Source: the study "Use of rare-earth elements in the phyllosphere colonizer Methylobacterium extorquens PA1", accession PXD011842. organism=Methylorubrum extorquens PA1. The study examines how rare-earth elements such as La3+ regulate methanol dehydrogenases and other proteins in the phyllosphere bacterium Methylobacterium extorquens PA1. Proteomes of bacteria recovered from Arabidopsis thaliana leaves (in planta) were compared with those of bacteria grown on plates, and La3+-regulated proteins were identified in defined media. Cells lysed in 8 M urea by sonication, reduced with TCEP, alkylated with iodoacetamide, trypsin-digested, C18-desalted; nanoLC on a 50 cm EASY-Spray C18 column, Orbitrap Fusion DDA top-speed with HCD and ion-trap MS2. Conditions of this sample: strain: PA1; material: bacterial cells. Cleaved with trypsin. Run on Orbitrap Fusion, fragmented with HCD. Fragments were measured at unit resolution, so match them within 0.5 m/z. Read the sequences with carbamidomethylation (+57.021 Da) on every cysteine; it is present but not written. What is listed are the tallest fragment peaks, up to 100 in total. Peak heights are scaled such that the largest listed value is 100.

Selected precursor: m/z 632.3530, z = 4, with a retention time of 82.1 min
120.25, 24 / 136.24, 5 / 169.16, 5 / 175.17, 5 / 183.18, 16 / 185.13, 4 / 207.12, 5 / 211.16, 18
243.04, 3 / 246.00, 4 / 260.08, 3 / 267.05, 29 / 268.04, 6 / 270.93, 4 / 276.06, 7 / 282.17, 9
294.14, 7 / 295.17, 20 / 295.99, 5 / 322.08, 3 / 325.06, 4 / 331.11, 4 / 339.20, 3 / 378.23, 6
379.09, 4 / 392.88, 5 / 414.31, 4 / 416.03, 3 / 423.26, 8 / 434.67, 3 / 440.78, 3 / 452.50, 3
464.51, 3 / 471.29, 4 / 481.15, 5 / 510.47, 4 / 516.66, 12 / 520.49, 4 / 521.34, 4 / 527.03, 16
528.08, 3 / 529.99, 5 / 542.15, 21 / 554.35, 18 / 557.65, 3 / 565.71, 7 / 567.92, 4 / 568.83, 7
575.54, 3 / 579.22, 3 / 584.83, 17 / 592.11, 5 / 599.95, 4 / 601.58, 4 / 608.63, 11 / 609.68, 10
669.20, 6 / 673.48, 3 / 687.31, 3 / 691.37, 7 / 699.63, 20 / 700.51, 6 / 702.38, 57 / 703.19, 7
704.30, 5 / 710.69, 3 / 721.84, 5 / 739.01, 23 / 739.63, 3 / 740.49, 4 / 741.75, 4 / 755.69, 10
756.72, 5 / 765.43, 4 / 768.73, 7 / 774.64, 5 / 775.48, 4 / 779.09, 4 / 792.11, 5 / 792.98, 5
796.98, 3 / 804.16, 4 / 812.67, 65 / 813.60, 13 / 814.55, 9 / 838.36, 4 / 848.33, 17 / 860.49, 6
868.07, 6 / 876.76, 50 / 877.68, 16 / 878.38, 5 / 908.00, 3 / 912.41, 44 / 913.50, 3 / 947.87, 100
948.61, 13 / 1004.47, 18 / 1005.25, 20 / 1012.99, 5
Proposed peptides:
1. FFQPLAAGAPEPFRELPIKLER, probability 99%
Modifications: none; Molecular formula: C120H184N30O30; Matched intensity: 48%; Backbone bonds with an ion: 10 of 21; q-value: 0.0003; Observed mass: 2525.383 Da
Peaks accounted for: y1 175.17, y11²⁺ 699.63, y13²⁺ 812.67, y13³⁺ 542.15, y14²⁺ 848.33, y15²⁺ 876.76, y15³⁺ 584.83, y16²⁺ 912.41, y16³⁺ 608.63, y17²⁺ 947.87, y18²⁺ 1004.47, y19³⁺ 702.38, b2 295.17, b3 423.26, a2 267.05, y6 or y12-NH3²⁺ 755.69